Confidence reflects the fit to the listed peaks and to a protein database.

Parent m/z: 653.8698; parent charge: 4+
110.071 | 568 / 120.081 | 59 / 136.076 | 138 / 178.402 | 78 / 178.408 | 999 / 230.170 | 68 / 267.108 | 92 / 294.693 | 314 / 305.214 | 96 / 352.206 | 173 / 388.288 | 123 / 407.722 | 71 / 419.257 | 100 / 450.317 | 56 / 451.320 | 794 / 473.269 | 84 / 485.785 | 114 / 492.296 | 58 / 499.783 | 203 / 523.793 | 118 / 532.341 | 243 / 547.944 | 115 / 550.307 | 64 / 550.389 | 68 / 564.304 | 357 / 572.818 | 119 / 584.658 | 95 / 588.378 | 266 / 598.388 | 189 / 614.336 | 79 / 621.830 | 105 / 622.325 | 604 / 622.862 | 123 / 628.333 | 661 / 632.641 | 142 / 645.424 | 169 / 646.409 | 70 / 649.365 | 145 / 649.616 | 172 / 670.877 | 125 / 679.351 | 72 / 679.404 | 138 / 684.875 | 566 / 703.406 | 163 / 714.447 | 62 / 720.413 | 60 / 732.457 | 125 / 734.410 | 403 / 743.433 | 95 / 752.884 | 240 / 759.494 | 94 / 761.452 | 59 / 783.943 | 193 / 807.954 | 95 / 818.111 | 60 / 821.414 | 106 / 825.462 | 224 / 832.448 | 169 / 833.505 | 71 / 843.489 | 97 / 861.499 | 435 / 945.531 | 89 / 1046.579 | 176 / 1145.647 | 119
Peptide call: [TMTpro]-NLLSEHEQLVVTLEDHK[TMTpro] - 99%
Modified residues: a TMTpro tag on the N-terminus and a TMTpro tag on K17 | Monoisotopic mass: 2611.4467 Da | Cleavages seen: 16 of 16 | Source protein: Golgi integral membrane protein 4 (GOLIM4, O00461) | Location: 205-221 | Taxon: Homo sapiens | Observed mass: 2611.450 Da
Assigned peaks: 110.071 (imm. H); 267.108 (int EH); 294.693 (y2++); 305.214 (tag ion); 352.206 (y3++); 407.722 (y4-H2O++); 419.257 (b1); 451.320 (y1); 473.269 (y5++); 499.783 (b6++); 523.793 (y6++); 532.341 (b2); 564.304 (b7++); 584.658 (y12+++); 588.378 (y2); 622.862 (y8++); 628.333 (b8++); 645.424 (b3); 649.365 (parent-H2O++++); 649.616 (parent-NH3++++); 679.404 (y9++); 684.875 (b9++); 703.406 (y3); 714.447 (b4-H2O); 732.457 (b4); 734.410 (b10++); 743.433 (y10++); 783.943 (b11++); 807.954 (y11++); 825.462 (b12-H2O++); 832.448 (y4); 833.505 (a5); 843.489 (b5-H2O); 861.499 (b5); 945.531 (y5); 1046.579 (y6); 1145.647 (y7)

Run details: The biological source of the sample is Homo sapiens. Digestion enzyme: trypsin. Instrument: Orbitrap Fusion Lumos, HCD.